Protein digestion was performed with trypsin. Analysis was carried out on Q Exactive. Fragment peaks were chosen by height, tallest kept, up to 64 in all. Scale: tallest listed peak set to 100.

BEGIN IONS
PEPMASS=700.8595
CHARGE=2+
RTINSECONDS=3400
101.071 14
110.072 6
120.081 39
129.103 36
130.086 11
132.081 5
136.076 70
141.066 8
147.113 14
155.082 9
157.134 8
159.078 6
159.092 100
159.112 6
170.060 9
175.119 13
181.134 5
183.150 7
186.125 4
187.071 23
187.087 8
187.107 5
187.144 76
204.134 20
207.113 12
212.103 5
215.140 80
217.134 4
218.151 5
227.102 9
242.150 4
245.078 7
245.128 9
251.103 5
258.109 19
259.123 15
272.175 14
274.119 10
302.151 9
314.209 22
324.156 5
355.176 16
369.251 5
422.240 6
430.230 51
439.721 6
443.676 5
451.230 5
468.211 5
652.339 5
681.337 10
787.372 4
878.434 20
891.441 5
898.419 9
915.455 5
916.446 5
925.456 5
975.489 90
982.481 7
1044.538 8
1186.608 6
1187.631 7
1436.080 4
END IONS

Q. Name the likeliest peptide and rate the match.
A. VSWIQLEDPEGK
Reliability: 0.99
Next best: none in contention

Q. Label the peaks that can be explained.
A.
* 159.092 = imm(W)
* 430.230 = y4
* 129.103 = y1-H2O
* 204.134 = y2
* 355.176 = b3-H2O
* 147.113 = y1
* 101.071 = imm(Q)
* 130.086 = y1-NH3
* 898.419 = y8-NH3
* 159.112 = a2
* 187.107 = b2
* 915.455 = y8
* 186.125 = y2-H2O
* 787.372 = y7
Apparently also in the isolation window: TIVIPPELGYGSR, charge 2, m/z 701.39; its peaks: y1 175.119, b2 215.140, b3 314.209, y6 652.339, y8 878.434, y9 975.489